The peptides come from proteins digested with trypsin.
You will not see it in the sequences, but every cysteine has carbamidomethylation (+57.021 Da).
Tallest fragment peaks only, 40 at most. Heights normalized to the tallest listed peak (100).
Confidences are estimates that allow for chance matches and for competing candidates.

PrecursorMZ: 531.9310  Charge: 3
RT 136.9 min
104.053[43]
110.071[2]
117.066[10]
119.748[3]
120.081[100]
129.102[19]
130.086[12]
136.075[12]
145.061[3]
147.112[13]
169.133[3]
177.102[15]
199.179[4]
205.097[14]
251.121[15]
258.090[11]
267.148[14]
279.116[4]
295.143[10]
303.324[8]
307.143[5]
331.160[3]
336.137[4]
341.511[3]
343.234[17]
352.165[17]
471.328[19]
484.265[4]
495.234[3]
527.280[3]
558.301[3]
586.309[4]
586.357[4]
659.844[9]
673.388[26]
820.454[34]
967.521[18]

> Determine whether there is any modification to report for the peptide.
No modification to report.

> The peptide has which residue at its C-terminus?
Lysine (K)

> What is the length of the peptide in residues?
Peptide length = 14 residues.

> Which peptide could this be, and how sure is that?
GSMFGFFFSDKPVK
Match probability: 0.99
Lower-ranked matches: none found

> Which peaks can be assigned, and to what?
147.112 y1; 343.234 y3; 471.328 y4; 586.357 y5; 673.388 y6; 820.454 y7; 967.521 y8; 484.265 y8^2; 586.309 y10^2; 659.844 y11^2; 145.061 b2; 129.102 y1-H2O; 130.086 y1-NH3; 258.090 b3-H2O; 117.066 a2; 177.102 internal FG-CO; 205.097 internal FG; 251.121 internal MF-CO; 267.148 internal FF-CO; 279.116 internal MF; 295.143 internal FF; 331.160 internal SDK; 336.137 internal MFG; 352.165 internal FGF; 104.053 immonium M; 120.081 immonium F

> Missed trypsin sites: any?
It has none.

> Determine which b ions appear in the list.
b2.